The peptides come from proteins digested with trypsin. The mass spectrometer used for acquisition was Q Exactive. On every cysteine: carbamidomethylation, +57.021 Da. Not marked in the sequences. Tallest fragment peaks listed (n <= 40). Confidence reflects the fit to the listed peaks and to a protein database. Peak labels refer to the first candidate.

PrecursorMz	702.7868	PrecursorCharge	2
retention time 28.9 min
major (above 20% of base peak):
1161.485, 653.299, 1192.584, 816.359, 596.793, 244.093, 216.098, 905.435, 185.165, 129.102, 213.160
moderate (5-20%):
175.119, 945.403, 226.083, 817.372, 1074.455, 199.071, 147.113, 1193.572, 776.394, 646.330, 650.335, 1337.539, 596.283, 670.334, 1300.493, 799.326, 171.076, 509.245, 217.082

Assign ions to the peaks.
175.119 is y1+ +R | 509.245 is y5+ | 596.283 is y6+ +S | 653.299 is y7+ +G | 816.359 is y8+ +Y | 945.403 is y9+ +E | 1074.455 is y10+ +E | 1161.485 is y11+ +S | 244.093 is b2+ +NE | 799.326 is y8-NH3+ | 226.083 is b2-H2O+ | 216.098 is a2+ | 199.071 is internal ES-H2O | 217.082 is internal ES

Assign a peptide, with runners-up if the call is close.
NESEEYGSGGYGR (prob. 0.99)